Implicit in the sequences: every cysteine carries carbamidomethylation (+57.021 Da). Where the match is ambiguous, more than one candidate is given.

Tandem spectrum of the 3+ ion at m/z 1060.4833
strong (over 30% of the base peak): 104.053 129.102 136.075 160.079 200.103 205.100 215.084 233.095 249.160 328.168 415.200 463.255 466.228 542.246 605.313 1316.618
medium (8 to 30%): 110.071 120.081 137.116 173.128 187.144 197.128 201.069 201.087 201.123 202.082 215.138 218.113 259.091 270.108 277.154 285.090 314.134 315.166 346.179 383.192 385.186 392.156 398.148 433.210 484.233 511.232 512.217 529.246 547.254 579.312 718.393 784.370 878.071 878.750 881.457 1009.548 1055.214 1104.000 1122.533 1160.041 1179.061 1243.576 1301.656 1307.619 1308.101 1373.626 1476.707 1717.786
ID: MTLSNPSELDELMSEEAYEKYIKSIEE via the M+1 peak
Chance of being right: 85%
Modifications: none
Bond coverage: 11 of 26
Protein's organism: Homo sapiens
Observed mass: 3178.428 Da (M+1 peak)
Order not fixed by the main ion series: M1-T2, P6-E8, L9-M13, S14-A17, Y18-E19, K23-E27
Identified fragments: 104.053 (imm(M)), 136.075 (imm(Y)), 173.128 (internal LS-CO), 187.144 (internal TL-CO), 197.128 (internal TL-H2O), 201.087 (internal EA), 201.123 (internal LS), 202.082 (internal SN), 205.100 (a2), 215.084 (b2-H2O), 215.138 (internal TL), 233.095 (b2), 249.160 (internal YI-CO), 259.091 (y2-H2O), 277.154 (internal YI), 314.134 (internal PSE), 315.166 (internal LSN), 328.168 (b3-H2O), 346.179 (b3), 415.200 (b4-H2O), 433.210 (b4), 529.246 (b5-H2O), 542.246 (internal PSELD), 547.254 (b5), 605.313 (y5), 718.393 (y6), 881.457 (y7), 1009.548 (y8), 1160.041 (y19 2+), 1301.656 (y10), 1307.619 (y22-H2O 2+), 1308.101 (y22-NH3 2+), 1316.618 (y22 2+), 1373.626 (y23 2+), 1717.786 (y14)

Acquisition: The biological source of the sample is Homo sapiens. Which fragmentation method? HCD.